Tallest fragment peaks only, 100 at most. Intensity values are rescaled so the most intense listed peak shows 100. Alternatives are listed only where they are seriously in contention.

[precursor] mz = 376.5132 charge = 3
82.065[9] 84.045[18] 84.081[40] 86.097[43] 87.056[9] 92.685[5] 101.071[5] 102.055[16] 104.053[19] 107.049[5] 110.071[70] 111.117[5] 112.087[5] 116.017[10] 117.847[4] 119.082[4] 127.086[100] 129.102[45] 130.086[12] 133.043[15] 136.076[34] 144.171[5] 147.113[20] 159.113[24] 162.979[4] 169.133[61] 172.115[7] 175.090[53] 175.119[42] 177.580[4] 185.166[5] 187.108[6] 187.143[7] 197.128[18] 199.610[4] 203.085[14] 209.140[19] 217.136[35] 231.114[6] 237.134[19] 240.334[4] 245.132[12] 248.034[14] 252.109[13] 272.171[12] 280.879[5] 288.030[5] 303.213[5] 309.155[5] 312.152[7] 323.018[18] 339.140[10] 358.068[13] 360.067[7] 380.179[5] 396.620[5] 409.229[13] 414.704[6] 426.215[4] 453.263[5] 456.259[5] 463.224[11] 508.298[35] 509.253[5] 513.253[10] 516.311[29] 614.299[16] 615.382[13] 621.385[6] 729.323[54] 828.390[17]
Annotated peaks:
  87.056 N immonium
  104.053 M immonium
  110.071 H immonium
  112.087 R-NH3 immonium
  175.090 a2
  175.119 y1
  203.085 b2
  309.155 y8+++
  312.152 internal PVD
  339.140 internal SNH
  414.704 y7++
  426.215 y3
  463.224 y8++
  513.253 y4
  614.299 y5
  729.323 y6
  828.390 y7
Interpretation: AMPVDTSNHR - 99%
Molecular formula: C45H74N16O16S
Bonds covered: 7 of 9

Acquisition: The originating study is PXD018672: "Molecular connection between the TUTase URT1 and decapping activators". Sample from Arabidopsis thaliana. Protease for the digest: trypsin.